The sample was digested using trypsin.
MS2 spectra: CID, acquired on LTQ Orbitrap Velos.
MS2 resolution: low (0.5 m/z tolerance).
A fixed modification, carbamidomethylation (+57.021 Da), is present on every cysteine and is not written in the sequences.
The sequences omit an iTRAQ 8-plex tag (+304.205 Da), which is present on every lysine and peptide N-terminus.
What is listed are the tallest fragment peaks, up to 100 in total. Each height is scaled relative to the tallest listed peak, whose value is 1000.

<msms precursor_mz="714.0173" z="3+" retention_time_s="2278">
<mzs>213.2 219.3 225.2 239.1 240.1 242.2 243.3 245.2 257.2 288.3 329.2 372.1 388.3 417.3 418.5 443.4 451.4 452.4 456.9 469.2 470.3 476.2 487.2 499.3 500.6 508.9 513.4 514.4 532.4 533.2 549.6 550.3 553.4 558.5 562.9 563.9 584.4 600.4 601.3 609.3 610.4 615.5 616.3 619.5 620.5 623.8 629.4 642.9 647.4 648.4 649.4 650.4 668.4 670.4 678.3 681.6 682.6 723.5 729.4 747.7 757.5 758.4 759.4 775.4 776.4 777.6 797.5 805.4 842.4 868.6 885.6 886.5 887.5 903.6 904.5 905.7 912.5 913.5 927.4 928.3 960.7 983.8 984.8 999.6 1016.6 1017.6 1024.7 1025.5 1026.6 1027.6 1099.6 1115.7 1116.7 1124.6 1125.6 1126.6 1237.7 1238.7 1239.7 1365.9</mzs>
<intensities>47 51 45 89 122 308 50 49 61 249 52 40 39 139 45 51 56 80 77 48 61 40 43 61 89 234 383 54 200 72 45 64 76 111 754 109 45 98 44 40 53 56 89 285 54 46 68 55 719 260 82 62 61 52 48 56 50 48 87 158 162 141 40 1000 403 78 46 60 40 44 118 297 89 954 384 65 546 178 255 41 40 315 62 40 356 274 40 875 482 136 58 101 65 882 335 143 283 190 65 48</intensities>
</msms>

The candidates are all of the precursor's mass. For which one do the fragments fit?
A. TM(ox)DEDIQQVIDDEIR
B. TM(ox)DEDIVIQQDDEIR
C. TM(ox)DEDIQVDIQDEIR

B. Totals of matched b and y ions: 11 for A, 20 for B and 10 for C.

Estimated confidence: very high
Annotated peaks:
288.3 y2
417.3 y3
418.5 y3 M+1
452.4 y7^2
508.9 y8^2
513.4 b6^2
532.4 y4
533.2 y4 M+1
553.4 b2
558.5 y9^2
562.9 b7^2
610.4 b8-18^2
619.5 b8^2
629.4 y5-18
647.4 y5
648.4 y5 M+1
668.4 b3
747.7 b10^2
757.5 y6-18
775.4 y6
776.4 y6 M+1
797.5 b4
903.6 y7
904.5 y7 M+1
912.5 b5
913.5 b5 M+1
927.4 b13^2
983.8 b14^2
999.6 y8-17
1016.6 y8
1017.6 y8 M+1
1025.5 b6
1026.6 b6 M+1
1115.7 y9
1116.7 y9 M+1
1124.6 b7
1125.6 b7 M+1
1237.7 b8
1238.7 b8 M+1